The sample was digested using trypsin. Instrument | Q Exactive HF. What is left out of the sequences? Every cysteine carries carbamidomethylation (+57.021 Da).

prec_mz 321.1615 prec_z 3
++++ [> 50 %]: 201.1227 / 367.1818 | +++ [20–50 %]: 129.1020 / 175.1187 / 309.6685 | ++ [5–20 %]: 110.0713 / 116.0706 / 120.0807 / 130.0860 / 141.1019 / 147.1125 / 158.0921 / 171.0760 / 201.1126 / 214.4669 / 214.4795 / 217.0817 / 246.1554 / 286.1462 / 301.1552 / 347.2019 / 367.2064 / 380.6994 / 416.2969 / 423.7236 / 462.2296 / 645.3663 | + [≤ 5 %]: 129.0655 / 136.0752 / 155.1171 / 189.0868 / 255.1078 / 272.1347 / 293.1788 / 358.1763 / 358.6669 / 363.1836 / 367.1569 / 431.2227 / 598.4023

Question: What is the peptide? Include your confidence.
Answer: DLDRDTAR [secure, 99%]

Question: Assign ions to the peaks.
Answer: [(367.18, "y6++"), (201.12, "a2+"), (175.12, "y1+"), (309.67, "y5++"), (423.72, "y7++"), (246.16, "y2+"), (158.09, "y1-NH3+"), (462.23, "y4+"), (347.20, "y3+"), (217.08, "int DT"), (301.16, "y5-NH3++"), (272.13, "int DR"), (358.18, "y6-H2O++"), (358.67, "b6++"), (189.09, "int DT-CO")]

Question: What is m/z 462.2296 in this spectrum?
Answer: mz=462.2296; ion=y4+; description=the last 4 residues (DTAR), charge 1+

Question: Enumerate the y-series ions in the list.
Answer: y1, y2, y3, y4, y5, y6 and y7.